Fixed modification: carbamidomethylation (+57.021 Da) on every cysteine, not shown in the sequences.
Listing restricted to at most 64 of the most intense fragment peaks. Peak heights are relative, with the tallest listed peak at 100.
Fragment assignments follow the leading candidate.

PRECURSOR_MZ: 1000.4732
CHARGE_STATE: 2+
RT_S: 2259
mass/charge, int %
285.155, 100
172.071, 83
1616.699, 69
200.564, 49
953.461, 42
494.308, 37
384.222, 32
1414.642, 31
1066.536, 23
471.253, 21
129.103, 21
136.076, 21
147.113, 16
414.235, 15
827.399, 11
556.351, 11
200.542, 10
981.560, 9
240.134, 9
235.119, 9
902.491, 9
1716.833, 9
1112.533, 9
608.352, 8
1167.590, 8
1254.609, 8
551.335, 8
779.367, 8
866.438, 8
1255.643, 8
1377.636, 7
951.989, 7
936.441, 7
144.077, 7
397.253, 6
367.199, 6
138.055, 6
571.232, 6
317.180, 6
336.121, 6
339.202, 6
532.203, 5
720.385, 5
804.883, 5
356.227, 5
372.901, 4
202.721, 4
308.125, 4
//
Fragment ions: 285.155 [b2], 172.071 [b1], 1616.699 [y14], 953.461 [y8], 494.308 [y4], 384.222 [b3], 1414.642 [y12], 1066.536 [y9], 471.253 [b4], 129.103 [y1-H2O], 147.113 [y1], 235.119 [int PH], 608.352 [y5], 1167.590 [y10], 1254.609 [y11], 866.438 [y7], 936.441 [y8-NH3], 144.077 [a1], 397.253 [y3], 367.199 [b3-NH3], 356.227 [a3]
Interpretation: (+43.01)-QLVSDCSTISEENPHLK - strong, 90%
Theoretical neutral mass: 1998.9317 Da; Explained intensity: 68%; Bonds covered: 14 of 16; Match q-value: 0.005; Source protein: Odorant binding protein 14 precursor (Obp14, A0A8U0WQC3); Protein positions: 99-115; Protein's organism: Apis mellifera

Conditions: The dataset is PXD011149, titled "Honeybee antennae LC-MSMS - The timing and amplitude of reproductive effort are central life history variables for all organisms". Organism(s): Apis mellifera. Proteins were digested with trypsin. MS/MS acquired on Q Exactive.